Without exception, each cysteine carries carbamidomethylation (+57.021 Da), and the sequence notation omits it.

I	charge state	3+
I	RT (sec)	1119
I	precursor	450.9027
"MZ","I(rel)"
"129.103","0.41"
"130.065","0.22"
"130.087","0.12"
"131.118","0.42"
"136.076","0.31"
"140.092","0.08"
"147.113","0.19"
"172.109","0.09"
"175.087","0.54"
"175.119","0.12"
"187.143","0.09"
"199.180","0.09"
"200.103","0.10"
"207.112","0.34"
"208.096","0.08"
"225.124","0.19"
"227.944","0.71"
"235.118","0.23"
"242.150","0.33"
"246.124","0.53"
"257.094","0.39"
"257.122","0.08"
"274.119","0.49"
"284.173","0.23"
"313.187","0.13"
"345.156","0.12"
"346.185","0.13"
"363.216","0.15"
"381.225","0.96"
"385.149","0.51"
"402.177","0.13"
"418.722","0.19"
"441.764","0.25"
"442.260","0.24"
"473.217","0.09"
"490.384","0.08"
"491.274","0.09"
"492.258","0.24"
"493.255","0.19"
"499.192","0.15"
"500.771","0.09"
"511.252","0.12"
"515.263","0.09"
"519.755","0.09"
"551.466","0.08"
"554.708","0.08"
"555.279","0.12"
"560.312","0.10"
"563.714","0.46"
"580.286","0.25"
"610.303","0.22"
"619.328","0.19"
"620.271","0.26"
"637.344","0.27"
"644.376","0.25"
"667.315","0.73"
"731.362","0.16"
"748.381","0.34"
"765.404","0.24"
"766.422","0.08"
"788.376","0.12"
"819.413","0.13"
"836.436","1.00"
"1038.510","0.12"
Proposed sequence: LQAW[+15.9949]AQQQPHK 0.90
Intensity explained: 39%; Backbone bonds with an ion: 8 of 10; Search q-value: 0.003; Order not shown by the fragments: L1-Q2
Labelled peaks: 129.103 [y1-H2O] | 130.087 [y1-NH3] | 147.113 [y1] | 225.124 [b2-NH3] | 242.150 [b2] | 284.173 [y2] | 313.187 [b3] | 345.156 [internal AW[+15.9949]A] | 363.216 [y3-H2O] | 381.225 [y3] | 402.177 [internal QAW[+15.9949]] | 418.722 [y7++] | 473.217 [internal QAW[+15.9949]A] | 491.274 [y4-H2O] | 492.258 [y4-NH3] | 511.252 [y8-NH3++] | 515.263 [b4] | 519.755 [y8++] | 555.279 [y9++] | 637.344 [y5] | 748.381 [y6-NH3] | 765.404 [y6] | 819.413 [y7-NH3] | 836.436 [y7] | 1038.510 [y8]

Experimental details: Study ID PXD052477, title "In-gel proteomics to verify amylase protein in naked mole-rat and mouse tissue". The study covers Mus musculus and Heterocephalus glaber. Sample conditions: extract: in-gel tryptic digest. The proteins had been digested by trypsin. Fragmentation was carried out by HCD, with Orbitrap Exploris 480 as the instrument.